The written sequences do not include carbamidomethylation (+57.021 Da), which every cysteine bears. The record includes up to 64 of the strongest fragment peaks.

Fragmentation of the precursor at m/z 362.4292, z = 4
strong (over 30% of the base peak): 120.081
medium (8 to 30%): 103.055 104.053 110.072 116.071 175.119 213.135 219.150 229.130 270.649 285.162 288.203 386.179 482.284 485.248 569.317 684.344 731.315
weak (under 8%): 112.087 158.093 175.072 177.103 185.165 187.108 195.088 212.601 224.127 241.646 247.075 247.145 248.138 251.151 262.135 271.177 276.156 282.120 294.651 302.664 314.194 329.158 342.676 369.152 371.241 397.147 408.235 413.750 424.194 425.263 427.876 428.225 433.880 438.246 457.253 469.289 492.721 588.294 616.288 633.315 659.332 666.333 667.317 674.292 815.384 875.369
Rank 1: FGGRDVMDSGHLR [99%]
Mods: none
Formula: C60H95N21O19S
Calculated monoisotopic mass: 1445.6834 Da
Backbone bonds with an ion: 8 of 12
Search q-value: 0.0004
Protein: Putative periplasmic serine endoprotease DegP-like (htrA, A0A0S4KPW7)
Residues: 343-355
Labelled peaks: {"F immonium": 120.081, "y6": 684.344, "y5": 569.317, "y3 2+": 213.135, "y2": 288.203, "y4": 482.284, "y5 2+": 285.162, "H immonium": 110.072, "y1": 175.119, "int. GGRD": 386.179, "M immonium": 104.053, "y3": 425.263, "y12 3+": 433.880, "y4 2+": 241.646, "y6-H2O": 666.333, "y6 2+": 342.676, "int. GH": 195.088, "int. SGH": 282.120, "int. MD": 247.075, "y7": 815.384, "a2": 177.103, "y2-NH3": 271.177, "int. DSGH": 397.147, "R-NH3 immonium": 112.087, "y6-NH3": 667.317, "y3-NH3": 408.235, "y1-NH3": 158.093, "int. GRDV": 428.225, "int. GRD": 329.158, "int. HL": 251.151, "y5-H2O 2+": 276.156}

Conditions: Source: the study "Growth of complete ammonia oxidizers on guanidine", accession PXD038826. The origin of the sample is Candidatus Nitrospira inopinata. Protease used: trypsin. Fragmentation was carried out by HCD, with Q Exactive HF as the instrument.